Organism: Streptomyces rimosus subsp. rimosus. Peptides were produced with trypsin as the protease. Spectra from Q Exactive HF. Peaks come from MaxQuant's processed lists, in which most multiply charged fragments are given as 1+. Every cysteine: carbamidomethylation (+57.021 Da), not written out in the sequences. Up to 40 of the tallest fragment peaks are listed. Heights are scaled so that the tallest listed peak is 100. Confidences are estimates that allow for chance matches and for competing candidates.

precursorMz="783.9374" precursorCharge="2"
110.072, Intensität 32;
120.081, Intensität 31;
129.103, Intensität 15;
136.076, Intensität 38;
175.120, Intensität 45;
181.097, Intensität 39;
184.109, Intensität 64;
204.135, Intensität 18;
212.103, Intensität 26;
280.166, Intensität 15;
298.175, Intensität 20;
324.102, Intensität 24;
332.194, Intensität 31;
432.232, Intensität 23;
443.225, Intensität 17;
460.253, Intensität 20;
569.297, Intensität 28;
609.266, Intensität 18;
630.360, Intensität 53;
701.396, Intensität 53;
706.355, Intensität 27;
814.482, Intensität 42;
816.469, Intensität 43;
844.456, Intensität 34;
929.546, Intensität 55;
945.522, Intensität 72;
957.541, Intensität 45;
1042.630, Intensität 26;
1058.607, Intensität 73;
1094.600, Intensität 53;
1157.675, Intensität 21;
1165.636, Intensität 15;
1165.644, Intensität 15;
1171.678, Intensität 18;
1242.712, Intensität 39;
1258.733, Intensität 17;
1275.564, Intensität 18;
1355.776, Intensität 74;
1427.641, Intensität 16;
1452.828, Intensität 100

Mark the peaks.
- y1-H2O, 129.10
- a2, 184.11
- y2, 204.14
- b2, 212.10
- int. PTV-H2O, 280.17
- int. PTV, 298.18
- y4, 332.19
- y5-NH3, 443.23
- y5, 460.25
- y7, 630.36
- y8, 701.40
- y9, 814.48
- y10, 945.52
- y11, 1058.61
- y12, 1157.68
- y13, 1258.73
- y14, 1355.78
- y15, 1452.83

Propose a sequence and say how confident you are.
NPPTVIMLAGLQGAGK
Match confidence: 0.99

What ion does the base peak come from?
For m/z 1452.828, the assignment is y15: the last 15 residues (PPTVIMLAGLQGAGK), charge 1+.

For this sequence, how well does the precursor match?
We calculate m/z 783.9373, so the error is +0.2 ppm.

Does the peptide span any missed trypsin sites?
No site was missed.

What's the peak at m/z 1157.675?
m/z 1157.675 is due to y12, that is, the last 12 residues (VIMLAGLQGAGK), charge 1+.